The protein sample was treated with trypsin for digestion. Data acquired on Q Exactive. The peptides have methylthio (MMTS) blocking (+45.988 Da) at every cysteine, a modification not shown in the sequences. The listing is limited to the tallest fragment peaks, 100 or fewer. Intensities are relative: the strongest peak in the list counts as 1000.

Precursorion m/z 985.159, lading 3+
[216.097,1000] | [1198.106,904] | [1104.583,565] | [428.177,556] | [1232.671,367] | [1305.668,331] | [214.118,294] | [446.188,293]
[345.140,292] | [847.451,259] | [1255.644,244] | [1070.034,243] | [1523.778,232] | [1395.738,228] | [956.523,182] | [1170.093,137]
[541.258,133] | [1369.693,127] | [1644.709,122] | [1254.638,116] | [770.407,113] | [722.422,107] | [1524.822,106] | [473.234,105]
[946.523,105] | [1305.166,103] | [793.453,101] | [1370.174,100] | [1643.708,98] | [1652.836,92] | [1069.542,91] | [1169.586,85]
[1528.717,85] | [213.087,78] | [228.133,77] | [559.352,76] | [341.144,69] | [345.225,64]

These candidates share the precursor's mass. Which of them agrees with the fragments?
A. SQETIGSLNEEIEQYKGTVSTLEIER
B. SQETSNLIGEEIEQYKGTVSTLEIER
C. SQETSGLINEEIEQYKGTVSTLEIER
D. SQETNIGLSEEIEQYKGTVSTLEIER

The answer is SQETIGSLNEEIEQYKGTVSTLEIER, option A.

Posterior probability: 99%
Identified fragments:
- b2, 216.097
- internal LN, 228.133
- b3, 345.140
- b4-H2O, 428.177
- b4, 446.188
- b5-H2O, 541.258
- y7, 847.451
- y8, 946.523
- y18^2, 1069.542
- y10, 1104.583
- y20^2, 1169.586
- y20^2 iso1, 1170.093
- y21^2, 1198.106
- y11, 1232.671
- y22^2, 1254.638
- y23^2, 1305.166
- y24^2, 1369.693
- y12, 1395.738
- y13, 1523.778
- y14, 1652.836